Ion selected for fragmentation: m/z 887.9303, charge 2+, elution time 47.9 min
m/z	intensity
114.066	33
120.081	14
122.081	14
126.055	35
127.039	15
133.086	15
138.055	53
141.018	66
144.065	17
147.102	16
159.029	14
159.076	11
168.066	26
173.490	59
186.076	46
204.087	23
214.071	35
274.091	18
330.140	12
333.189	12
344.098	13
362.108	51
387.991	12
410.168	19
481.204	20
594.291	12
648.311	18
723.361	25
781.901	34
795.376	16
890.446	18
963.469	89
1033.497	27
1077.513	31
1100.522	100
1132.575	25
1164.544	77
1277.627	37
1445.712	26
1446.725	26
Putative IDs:
1. ASGNPALSNPAFWEASR, 0.99
Chemical formula: C78H115N23O25 | Theoretical neutral mass: 1773.8434 Da | Share of listed intensity explained: 37% | Backbone bonds with an ion: 9 of 16 | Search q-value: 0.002 | Observed mass: 1773.846 Da | Peptide ends: one end was not made by the enzyme | Order taken from the database: A1-S2, G3-N4, P5-A6, P10-A11, W13-E14, A15-R17
Fragment matches: y8 963.469, y10 1164.544, y11 1277.627, y9 1077.513, y13 13C 1446.725, y13 1445.712, y13^2 723.361, b6-17 481.204, b5-17 410.168, y5 648.311, y6 795.376, imm(F) 120.081, b4 330.140, b7-17 594.291, y3 333.189, b2 159.076

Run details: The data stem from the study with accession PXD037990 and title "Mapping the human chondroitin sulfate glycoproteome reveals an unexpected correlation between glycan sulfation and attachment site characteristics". Protease used: trypsin. Run on Orbitrap Fusion, fragmented with HCD.